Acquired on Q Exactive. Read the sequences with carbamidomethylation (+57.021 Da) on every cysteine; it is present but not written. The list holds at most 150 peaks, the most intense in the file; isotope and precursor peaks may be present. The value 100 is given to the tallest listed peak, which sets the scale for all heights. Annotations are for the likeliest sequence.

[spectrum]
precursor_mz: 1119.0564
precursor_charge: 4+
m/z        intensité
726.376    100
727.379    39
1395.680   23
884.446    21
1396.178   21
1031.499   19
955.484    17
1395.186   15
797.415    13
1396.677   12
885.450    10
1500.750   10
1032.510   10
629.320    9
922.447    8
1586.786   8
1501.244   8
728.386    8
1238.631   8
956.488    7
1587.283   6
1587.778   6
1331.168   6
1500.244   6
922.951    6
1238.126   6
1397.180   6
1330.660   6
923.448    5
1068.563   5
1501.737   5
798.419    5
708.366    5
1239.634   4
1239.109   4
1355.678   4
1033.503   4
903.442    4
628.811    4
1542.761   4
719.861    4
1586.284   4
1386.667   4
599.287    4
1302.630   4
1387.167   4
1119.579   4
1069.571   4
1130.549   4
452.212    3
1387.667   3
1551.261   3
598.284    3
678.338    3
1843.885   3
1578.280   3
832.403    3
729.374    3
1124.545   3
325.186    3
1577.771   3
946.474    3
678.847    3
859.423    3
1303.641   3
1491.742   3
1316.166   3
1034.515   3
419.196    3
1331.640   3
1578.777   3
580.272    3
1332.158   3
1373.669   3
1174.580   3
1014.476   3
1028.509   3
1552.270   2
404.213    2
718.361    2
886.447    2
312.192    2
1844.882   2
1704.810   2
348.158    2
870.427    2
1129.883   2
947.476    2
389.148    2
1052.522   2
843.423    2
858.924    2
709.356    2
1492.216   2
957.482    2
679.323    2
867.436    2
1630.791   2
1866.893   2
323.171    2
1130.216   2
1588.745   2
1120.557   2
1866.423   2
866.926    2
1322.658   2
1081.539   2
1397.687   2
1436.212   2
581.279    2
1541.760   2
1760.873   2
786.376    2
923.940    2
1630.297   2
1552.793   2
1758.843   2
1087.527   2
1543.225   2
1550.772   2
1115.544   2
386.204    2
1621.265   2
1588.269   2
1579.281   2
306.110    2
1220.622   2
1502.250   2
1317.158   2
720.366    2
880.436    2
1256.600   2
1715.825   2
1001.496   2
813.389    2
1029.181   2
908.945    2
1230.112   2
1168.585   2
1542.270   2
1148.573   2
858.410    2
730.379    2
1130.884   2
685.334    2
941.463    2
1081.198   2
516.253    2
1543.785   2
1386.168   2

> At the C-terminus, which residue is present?
K (lysine).

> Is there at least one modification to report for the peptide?
Yes, it is modified: oxidation on M31.

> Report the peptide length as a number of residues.
It contains 41 residues.

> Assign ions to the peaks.
404.213: y3+; 629.320: y5+; 726.376: y6+; 797.415: y7+; 884.446: y8+; 955.484: y9+; 1068.563: y10+; 1302.630: y12+; 1373.669: y13+; 718.361: b6+; 832.403: b7+; 903.442: b8+; 1031.499: b9+; 516.253: b9++; 1256.600: b11+; 628.811: b11++; 1355.678: b12+; 678.338: b12++; 1715.825: b15+; 858.410: b15++; 1843.885: b16+; 922.447: b16++; 1124.545: b20++; 1238.126: b22++; 1330.660: b24++; 1395.186: b25++; 1500.244: b27++; 1550.772: b28++; 1586.284: b29++; 386.204: y3-H2O+; 708.366: y6-H2O+; 709.356: y6-NH3+; 1238.631: y12-CH4SO+; 1014.476: b9-NH3+; 719.861: b13-H2O++; 1115.544: b20-H2O++; 1386.168: b25-H2O++; 1386.667: b25-NH3++; 1491.742: b27-NH3++; 1541.760: b28-H2O++; 1577.771: b29-NH3++; 306.110: internal-ASM[Oxidation]; 312.192: internal-PLT; 323.171: internal-PPQ; 325.186: internal-PQV; 348.158: internal-SM[Oxidation]L; 419.196: internal-ASM[Oxidation]L; 452.212: internal-PPQE; 580.272: internal-PPQEQ; 685.334: internal-PQVTMQ; 581.279: internal-PPQEQ M+1; 678.847: b12++ M+1; 720.366: b13-H2O++ M+1; 727.379: y6+ M+1; 728.386: y6+ M+2; 798.419: y7+ M+1; 858.924: b15++ M+1; 859.423: b15++ M+2; 885.450: y8+ M+1; 886.447: y8+ M+2; 922.951: b16++ M+1; 923.448: b16++ M+2; 923.940: b16++ M+3; 956.488: y9+ M+1; 957.482: y9+ M+2; 1032.510: b9+ M+1; 1033.503: b9+ M+2; 1034.515: b9+ M+3; 1069.571: y10+ M+1; 1239.634: y12-CH4SO+ M+1; 1303.641: y12+ M+1; 1331.168: b24++ M+1; 1387.167: b25-NH3++ M+1; 1387.667: b25-NH3++ M+2; 1395.680: b25++ M+1; 1396.178: b25++ M+2; 1396.677: b25++ M+3; 1500.750: b27++ M+1; 1501.244: b27++ M+2; 1501.737: b27++ M+3; 1542.270: b28-H2O++ M+1; 1542.761: b28-H2O++ M+2; 1551.261: b28++ M+1; 1578.280: b29-NH3++ M+1; 1578.777: b29-NH3++ M+2; 1579.281: b29-NH3++ M+3; 1586.786: b29++ M+1; 1587.283: b29++ M+2; 1587.778: b29++ M+3; 1844.882: b16+ M+1

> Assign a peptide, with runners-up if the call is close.
1. NPQQHLNAQPQVTMQQPAVHVQGQEPLTASM[Oxidation]LASAPPQEQK - 99%

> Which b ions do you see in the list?
b6, b7, b8, b9, b11, b12, b15, b16, b20, b22, b24, b25, b27, b28 and b29.

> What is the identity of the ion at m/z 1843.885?
At m/z 1843.885 the ion is b16+, which denotes the first 16 residues (NPQQHLNAQPQVTMQQ), charge 1+.

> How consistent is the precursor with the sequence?
The calculated m/z equals 1119.0564; accordingly, the error equals 0.0 ppm.